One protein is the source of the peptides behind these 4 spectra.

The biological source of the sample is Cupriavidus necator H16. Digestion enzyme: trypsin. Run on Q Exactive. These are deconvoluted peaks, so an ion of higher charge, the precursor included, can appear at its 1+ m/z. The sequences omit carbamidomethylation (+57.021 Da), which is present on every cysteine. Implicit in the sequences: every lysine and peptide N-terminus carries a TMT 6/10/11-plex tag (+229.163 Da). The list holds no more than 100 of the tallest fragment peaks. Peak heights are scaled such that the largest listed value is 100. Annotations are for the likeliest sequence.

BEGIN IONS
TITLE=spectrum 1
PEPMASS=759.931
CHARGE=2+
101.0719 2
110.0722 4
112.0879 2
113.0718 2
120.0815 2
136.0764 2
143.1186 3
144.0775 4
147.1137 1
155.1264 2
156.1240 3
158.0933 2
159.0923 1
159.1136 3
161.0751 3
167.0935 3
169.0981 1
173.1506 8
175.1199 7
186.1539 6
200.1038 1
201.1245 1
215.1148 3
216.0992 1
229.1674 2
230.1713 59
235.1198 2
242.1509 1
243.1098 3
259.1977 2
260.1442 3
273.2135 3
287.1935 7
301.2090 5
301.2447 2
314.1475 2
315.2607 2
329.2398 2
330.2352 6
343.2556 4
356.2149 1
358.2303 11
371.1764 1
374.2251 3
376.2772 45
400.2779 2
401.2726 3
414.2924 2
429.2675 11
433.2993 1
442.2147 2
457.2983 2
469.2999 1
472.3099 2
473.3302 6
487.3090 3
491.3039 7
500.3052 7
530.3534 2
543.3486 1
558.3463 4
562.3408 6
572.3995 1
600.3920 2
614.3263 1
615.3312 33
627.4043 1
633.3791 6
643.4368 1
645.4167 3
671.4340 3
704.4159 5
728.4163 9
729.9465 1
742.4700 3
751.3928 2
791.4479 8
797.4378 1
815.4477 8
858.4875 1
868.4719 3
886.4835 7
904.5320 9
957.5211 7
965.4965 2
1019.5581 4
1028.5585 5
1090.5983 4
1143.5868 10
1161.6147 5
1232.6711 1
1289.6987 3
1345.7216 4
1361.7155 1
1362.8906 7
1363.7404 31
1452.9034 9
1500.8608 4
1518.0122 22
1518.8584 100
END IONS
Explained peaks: 376.2772: y1 +K | 491.3039: y2 +D | 562.3408: y3 +A | 633.3791: y4 +A | 704.4159: y5 +A | 791.4479: y6 +S | 904.5320: y7 +L | 1019.5581: y8 +D | 1090.5983: y9 +A | 1232.6711: y11 +AA | 287.1935: b1 +G | 358.2303: b2 +A | 429.2675: b3 +A | 500.3052: b4 +A | 615.3312: b5 +D | 728.4163: b6 +L | 815.4477: b7 +S | 886.4835: b8 +A | 957.5211: b9 +A | 1028.5585: b10 +A | 1143.5868: b11 +D | 797.4378: b7-18 | 868.4719: b8-18 | 259.1977: a1 | 330.2352: a2 | 401.2726: a3 | 472.3099: a4 | 858.4875: a8 | 1518.8584: precursor | 230.1713: cleaved tag
Sequence: GAAADLSAAADK
Assignment confidence: confident

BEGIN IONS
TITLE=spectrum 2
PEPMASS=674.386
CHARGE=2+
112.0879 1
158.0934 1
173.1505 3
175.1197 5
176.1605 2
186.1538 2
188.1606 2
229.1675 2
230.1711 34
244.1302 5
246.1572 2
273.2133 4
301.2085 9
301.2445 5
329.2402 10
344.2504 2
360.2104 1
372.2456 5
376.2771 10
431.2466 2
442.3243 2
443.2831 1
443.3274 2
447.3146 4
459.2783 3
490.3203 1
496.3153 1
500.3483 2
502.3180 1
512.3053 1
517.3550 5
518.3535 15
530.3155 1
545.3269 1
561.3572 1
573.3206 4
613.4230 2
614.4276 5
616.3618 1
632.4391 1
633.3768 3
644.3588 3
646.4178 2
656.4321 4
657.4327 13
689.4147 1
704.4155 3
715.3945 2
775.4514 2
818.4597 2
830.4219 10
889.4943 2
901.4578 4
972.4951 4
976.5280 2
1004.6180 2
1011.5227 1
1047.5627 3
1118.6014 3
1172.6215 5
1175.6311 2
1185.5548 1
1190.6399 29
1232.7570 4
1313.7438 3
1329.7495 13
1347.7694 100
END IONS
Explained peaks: 376.2771: y1 +K | 447.3146: y2 +A | 518.3535: y3 +A | 633.3768: y4 +D | 704.4155: y5 +A | 775.4514: y6 +A | 889.4943: y7 +N | 976.5280: y8 +S | 1047.5627: y9 +A | 301.2085: b1 +A | 372.2456: b2 +A | 459.2783: b3 +S | 573.3206: b4 +N | 644.3588: b5 +A | 715.3945: b6 +A | 830.4219: b7 +D | 901.4578: b8 +A | 972.4951: b9 +A | 273.2133: a1 | 344.2504: a2 | 545.3269: a4 | 616.3618: a5 | 1347.7694: precursor | 230.1711: cleaved tag
Sequence: AASNAADAAK
Assignment confidence: confident

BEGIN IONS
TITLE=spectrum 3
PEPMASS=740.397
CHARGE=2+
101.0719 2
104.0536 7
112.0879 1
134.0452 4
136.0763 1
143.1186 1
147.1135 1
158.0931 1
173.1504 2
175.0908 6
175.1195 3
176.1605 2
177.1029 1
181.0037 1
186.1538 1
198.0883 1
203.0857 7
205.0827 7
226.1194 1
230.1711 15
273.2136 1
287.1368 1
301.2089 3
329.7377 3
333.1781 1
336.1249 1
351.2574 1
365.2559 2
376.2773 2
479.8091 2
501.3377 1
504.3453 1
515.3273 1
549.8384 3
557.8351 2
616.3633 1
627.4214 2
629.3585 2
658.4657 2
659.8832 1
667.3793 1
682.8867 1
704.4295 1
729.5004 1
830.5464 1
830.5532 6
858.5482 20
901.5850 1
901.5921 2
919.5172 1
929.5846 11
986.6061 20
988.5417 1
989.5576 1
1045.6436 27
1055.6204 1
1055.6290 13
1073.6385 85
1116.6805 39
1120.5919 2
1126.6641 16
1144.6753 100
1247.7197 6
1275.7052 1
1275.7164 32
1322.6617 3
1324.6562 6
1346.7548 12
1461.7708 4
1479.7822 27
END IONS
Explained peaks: 134.0452: y1 +D | 205.0827: y2 +A | 336.1249: y3 +M | 301.2089: b1 +A | 658.4657: b2 +K | 729.5004: b3 +A | 858.5482: b4 +E | 929.5846: b5 +A | 986.6061: b6 +G | 1073.6385: b7 +S | 1144.6753: b8 +A | 1275.7164: b9 +M | 1346.7548: b10 +A | 1055.6290: b7-18 | 1126.6641: b8-18 | 629.3585: b9-18^2+ | 273.2136: a1 | 830.5532: a4 | 901.5921: a5 | 1045.6436: a7 | 1116.6805: a8 | 1247.7197: a9 | 1479.7822: precursor | 175.0908: int AM-28 | 203.0857: int AM | 287.1368: int AGSA | 104.0536: imm M | 230.1711: cleaved tag
Sequence: AKAEAGSAMAD
Assignment confidence: confident

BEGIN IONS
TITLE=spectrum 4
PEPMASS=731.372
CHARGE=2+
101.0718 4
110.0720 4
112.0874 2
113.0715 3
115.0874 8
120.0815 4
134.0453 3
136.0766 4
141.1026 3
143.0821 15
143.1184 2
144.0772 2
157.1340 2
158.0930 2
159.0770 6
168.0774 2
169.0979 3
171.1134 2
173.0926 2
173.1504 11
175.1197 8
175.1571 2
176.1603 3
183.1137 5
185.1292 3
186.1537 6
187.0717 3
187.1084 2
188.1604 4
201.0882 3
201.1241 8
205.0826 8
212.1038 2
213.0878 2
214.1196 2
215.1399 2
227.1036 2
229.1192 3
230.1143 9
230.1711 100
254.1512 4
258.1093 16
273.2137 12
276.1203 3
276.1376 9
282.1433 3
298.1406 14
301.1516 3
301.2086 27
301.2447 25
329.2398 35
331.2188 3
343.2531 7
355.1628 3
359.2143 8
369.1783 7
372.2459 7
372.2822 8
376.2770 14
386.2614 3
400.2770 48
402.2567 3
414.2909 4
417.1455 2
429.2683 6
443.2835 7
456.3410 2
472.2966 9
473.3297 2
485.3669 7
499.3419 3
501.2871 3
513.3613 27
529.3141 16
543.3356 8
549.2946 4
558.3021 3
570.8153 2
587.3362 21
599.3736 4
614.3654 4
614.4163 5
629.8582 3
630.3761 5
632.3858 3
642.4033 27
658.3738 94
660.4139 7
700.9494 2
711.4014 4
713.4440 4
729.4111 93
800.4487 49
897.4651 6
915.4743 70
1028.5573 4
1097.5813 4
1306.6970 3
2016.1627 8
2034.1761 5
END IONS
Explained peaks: 134.0453: y1 +D | 205.0826: y2 +A | 276.1203: y3 +A | 301.2086: b1 +A | 372.2459: b2 +A | 443.2835: b3 +A | 587.3362: b5 +SG | 658.3738: b6 +A | 729.4111: b7 +A | 800.4487: b8 +A | 915.4743: b9 +D | 1028.5573: b10 +L | 187.0717: y2-18 | 258.1093: y3-18 | 711.4014: b7-18 | 897.4651: b9-18 | 1097.5813: b11-18 | 273.2137: a1 | 630.3761: a6 | 115.0874: int AA-28 | 143.0821: int AA | 159.0770: int AS | 183.1137: int LS-18 | 201.1241: int LS | 212.1038: int AAS-18 | 214.1196: int AAA | 229.1192: int DL | 230.1143: int AAS | 301.1516: int SAAA | 230.1711: cleaved tag
Sequence: AAASGAAADLSAAAD
Assignment confidence: confident

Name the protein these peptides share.
LIPOPROTEIN (H16_A3341, Q0K6G1).

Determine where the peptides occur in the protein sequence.
AASNAADAAK (51-60), AAASGAAADLSAAAD (61-75), GAAADLSAAADK (65-76), AKAEAGSAMAD (77-87).

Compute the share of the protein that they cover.
A total of 37 of 109 residues (34%).